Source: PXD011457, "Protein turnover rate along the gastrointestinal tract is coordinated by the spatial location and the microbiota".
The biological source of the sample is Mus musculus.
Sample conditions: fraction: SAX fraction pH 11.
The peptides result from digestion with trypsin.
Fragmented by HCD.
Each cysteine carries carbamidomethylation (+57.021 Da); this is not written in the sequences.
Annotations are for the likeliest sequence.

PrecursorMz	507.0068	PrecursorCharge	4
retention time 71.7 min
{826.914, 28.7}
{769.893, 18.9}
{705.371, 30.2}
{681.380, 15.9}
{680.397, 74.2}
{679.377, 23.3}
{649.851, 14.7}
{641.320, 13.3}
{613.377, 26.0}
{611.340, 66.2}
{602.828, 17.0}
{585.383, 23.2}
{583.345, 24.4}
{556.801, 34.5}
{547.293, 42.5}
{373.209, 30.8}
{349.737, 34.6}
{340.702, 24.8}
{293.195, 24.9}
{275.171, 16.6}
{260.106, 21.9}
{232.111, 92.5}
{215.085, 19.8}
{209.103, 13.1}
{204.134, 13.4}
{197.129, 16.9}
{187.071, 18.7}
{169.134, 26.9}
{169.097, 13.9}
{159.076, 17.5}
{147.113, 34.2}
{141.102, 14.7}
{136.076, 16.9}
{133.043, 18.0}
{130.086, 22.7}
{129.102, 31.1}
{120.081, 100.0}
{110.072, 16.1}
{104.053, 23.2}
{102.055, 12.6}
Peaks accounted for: 232.111 = a2, 611.340 = y9 2+, 147.113 = y1, 129.102 = y1-H2O, 705.371 = y11 2+, 826.914 = y13 2+, 104.053 = immonium M, 130.086 = y1-NH3, 260.106 = b2, 769.893 = y12 2+, 133.043 = a1, 602.828 = y9-NH3 2+, 136.076 = immonium Y, 102.055 = immonium E
Candidate: CVLNEGMPIYRRPYEK [0.90]
Elemental formula: C89H141N25O25S2
Calculated monoisotopic mass: 2023.9972 Da
Share of listed intensity explained: 38%
Cleavages seen: 6 of 15
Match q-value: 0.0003
Source protein: DnaJ homolog subfamily A member 1 (Dnaja1, P63037)
Location: 302-317
Protein's organism: Mus musculus
Neutral mass: 2023.998 Da
Order taken from the database: C1-V2, G6-M7, P8-E15